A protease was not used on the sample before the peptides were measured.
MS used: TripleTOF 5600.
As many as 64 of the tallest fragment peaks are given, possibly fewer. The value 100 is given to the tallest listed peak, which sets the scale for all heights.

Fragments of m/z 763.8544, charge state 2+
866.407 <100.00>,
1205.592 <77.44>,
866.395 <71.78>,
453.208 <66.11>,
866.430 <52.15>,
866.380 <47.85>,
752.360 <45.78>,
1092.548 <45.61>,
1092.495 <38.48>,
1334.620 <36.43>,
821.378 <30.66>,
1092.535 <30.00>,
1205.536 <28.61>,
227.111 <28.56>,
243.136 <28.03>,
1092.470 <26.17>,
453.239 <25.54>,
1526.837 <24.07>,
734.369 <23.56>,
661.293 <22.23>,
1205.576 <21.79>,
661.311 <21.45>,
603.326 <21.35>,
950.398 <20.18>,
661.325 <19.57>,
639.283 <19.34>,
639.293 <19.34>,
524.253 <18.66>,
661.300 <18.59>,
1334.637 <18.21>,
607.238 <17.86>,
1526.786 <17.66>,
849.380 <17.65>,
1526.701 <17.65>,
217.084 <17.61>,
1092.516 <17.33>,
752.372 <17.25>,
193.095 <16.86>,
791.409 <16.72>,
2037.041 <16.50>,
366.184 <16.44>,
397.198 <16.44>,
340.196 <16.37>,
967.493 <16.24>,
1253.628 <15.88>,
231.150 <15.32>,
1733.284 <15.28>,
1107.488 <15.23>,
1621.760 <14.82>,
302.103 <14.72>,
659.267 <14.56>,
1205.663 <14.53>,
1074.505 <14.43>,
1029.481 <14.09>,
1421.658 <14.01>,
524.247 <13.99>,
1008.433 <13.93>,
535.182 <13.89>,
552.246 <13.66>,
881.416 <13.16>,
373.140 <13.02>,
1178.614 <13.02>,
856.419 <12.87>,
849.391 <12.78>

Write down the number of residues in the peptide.
14 residues long.

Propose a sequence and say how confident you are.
{"GEDIHSLNPELESS": "99%"}

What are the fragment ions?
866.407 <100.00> [?],
1205.592 <77.44> [?],
866.395 <71.78> [b_8],
453.208 <66.11> [int DIHS],
866.430 <52.15> [?],
866.380 <47.85> [?],
752.360 <45.78> [b_7],
1092.548 <45.61> [?],
1092.495 <38.48> [b_10],
1334.620 <36.43> [b_12],
821.378 <30.66> [?],
1092.535 <30.00> [?],
1205.536 <28.61> [?],
227.111 <28.56> [?],
243.136 <28.03> [?],
1092.470 <26.17> [?],
453.239 <25.54> [?],
1526.837 <24.07> [?],
734.369 <23.56> [b_7-H2O],
661.293 <22.23> [?],
1205.576 <21.79> [b_11],
661.311 <21.45> [?],
603.326 <21.35> [?],
950.398 <20.18> [?],
661.325 <19.57> [?],
639.283 <19.34> [b_6],
639.293 <19.34> [?],
524.253 <18.66> [?],
661.300 <18.59> [y_6],
1334.637 <18.21> [?],
607.238 <17.86> [?],
1526.786 <17.66> [?],
849.380 <17.65> [b_8-NH3],
1526.701 <17.65> [precursor],
217.084 <17.61> [?],
1092.516 <17.33> [?],
752.372 <17.25> [?],
193.095 <16.86> [?],
791.409 <16.72> [?],
2037.041 <16.50> [?],
366.184 <16.44> [?],
397.198 <16.44> [?],
340.196 <16.37> [?],
967.493 <16.24> [?],
1253.628 <15.88> [?],
231.150 <15.32> [?],
1733.284 <15.28> [?],
1107.488 <15.23> [?],
1621.760 <14.82> [?],
302.103 <14.72> [b_3],
659.267 <14.56> [?],
1205.663 <14.53> [?],
1074.505 <14.43> [b_10-H2O],
1029.481 <14.09> [?],
1421.658 <14.01> [b_13],
524.247 <13.99> [a_5],
1008.433 <13.93> [?],
535.182 <13.89> [?],
552.246 <13.66> [b_5],
881.416 <13.16> [?],
373.140 <13.02> [?],
1178.614 <13.02> [?],
856.419 <12.87> [?],
849.391 <12.78> [?]

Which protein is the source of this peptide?
Tumor necrosis factor receptor superfamily member 19 (TNFRSF19, Q9NS68), residues 331 to 344.

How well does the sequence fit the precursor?
The error is +3.0 ppm, given a calculated m/z of 763.8521.

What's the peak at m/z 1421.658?
That peak, m/z 1421.658, is b_13: the first 13 residues (GEDIHSLNPELES), charge 1+.

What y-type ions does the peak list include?
y6.